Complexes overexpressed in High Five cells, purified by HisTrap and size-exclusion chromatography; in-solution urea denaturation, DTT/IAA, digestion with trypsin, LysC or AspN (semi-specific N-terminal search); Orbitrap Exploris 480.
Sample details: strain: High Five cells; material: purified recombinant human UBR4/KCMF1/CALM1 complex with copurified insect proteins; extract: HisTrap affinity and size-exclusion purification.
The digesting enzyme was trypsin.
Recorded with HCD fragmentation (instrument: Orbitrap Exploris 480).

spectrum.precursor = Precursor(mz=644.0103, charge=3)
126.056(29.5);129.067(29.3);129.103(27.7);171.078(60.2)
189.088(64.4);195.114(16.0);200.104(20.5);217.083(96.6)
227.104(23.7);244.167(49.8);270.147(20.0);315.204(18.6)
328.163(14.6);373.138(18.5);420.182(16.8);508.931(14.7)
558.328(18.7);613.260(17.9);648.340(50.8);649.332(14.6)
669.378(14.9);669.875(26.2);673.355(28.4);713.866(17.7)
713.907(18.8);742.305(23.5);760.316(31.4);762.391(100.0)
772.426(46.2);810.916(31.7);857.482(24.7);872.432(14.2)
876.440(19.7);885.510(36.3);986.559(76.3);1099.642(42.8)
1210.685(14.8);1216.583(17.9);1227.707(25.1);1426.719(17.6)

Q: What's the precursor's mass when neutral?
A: Neutral mass: 1929.009 Da; formula: (m/z − 1.00728) × 3.

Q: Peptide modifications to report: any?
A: No reportable modification.

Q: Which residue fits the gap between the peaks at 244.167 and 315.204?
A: The residue matching the gap of 71.037 is alanine (A), residue mass 71.037.

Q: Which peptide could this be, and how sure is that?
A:
- TDSSLAQQLTIVDKDAPK - 99%

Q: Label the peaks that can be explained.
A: [(217.083, "b2+"), (986.559, "y9+"), (189.088, "a2+"), (244.167, "y2+"), (772.426, "y7+"), (1099.642, "y10+"), (885.510, "y8+"), (673.355, "y6+"), (129.103, "y1-H2O+"), (669.875, "y12-NH3++"), (1227.707, "y11+"), (857.482, "y16++"), (200.104, "internal AQ"), (713.907, "y13++"), (558.328, "y5+"), (315.204, "y3+"), (373.138, "b4-H2O+"), (669.378, "y12-H2O++"), (1210.685, "y11-NH3+"), (328.163, "internal AQQ")]